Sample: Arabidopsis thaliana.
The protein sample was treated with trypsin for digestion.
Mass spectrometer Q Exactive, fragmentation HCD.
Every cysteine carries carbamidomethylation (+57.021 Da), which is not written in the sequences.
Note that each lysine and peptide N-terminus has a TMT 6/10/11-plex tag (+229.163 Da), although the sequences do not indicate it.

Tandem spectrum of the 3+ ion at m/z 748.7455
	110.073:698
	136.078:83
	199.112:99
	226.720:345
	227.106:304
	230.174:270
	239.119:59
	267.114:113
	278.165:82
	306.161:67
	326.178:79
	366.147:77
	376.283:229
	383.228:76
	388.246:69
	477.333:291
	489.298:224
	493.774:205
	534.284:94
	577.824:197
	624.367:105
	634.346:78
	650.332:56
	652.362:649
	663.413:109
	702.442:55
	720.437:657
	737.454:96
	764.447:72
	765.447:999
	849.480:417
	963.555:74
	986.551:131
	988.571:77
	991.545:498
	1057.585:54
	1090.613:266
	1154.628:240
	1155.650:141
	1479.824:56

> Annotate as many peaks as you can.
110.073: immonium H
136.078: immonium Y
199.112: int. PE-CO
227.106: int. PE
230.174: intact tag
239.119: int. HE-CO
267.114: int. HE
306.161: int. PAH
326.178: int. PEV
376.283: y1
388.246: b2
477.333: y2
489.298: b3
493.774: y6++
577.824: y8++
624.367: a4
634.346: b4-H2O
652.362: b4
663.413: y3
720.437: y4
737.454: a5
765.447: b5
849.480: y5
963.555: a7
986.551: y6
991.545: b7
1057.585: y7
1090.613: b8
1154.628: y8
1155.650: y8 isotope
1479.824: y11

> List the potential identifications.
1) SATYLPEVPAHEGWTK, 99%